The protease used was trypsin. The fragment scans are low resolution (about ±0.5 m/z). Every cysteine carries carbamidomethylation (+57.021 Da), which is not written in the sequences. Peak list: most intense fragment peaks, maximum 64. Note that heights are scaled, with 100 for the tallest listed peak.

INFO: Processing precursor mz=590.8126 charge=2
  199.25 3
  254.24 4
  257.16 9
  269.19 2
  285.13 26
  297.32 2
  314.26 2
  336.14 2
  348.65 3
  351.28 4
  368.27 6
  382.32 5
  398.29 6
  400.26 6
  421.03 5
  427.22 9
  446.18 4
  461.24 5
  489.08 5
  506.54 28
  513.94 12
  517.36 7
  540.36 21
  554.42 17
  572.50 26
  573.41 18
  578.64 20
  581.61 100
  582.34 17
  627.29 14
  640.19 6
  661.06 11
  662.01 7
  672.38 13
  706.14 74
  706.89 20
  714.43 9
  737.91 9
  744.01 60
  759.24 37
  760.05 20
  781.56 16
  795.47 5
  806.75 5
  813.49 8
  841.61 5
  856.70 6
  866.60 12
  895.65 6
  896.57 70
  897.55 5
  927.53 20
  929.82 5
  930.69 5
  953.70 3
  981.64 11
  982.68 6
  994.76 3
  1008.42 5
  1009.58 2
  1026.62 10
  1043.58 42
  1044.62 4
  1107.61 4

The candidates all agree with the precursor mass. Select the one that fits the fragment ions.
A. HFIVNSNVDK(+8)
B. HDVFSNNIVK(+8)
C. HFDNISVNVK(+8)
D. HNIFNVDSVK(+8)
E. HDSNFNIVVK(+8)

Selected: C, HFDNISVNVK(+8).

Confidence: very high, 99%
Peak labels: y2 = 254.24; a2 = 257.16; b2 = 285.13; y3-17 = 351.28; y3 = 368.27; b3 = 400.26; y5 = 554.42; prec-18^2+ = 581.61; b5 = 627.29; b6 = 714.43; y7 = 781.56; b7-18 = 795.47; b7 = 813.49; y8 = 896.57; y8 isotope = 897.55; b8 = 927.53; b9 = 1026.62; y9 = 1043.58; y9 isotope = 1044.62